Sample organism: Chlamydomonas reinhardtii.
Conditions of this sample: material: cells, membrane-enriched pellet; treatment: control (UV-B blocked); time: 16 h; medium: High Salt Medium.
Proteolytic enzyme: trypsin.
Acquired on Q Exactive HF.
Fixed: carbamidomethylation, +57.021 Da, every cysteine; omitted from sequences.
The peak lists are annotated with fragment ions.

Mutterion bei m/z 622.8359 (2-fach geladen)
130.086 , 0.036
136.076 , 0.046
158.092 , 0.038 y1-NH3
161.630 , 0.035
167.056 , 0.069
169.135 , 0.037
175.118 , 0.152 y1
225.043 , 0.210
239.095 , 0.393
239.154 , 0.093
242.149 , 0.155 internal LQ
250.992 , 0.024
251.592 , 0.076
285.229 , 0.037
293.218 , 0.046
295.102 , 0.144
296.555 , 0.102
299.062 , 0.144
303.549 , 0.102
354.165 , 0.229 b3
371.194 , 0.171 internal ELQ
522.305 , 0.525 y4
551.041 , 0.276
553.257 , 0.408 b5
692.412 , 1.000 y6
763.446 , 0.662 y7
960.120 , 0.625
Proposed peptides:
* (pyro)-QELQAAVSFLR (99%)
Mods: cyclisation to pyroglutamate on the N-terminus
Calculated mass: 1243.6561 Da
Error: +0.9 ppm
Backbone bonds with an ion: 5 of 10
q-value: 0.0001
Protein match: Mitochondrial proton/calcium exchanger protein (CHLRE_15g639150v5, A0A2K3CWS2)
Position in protein: 829-839
Protein's organism: Chlamydomonas reinhardtii
Precursor neutral mass: 1243.657 Da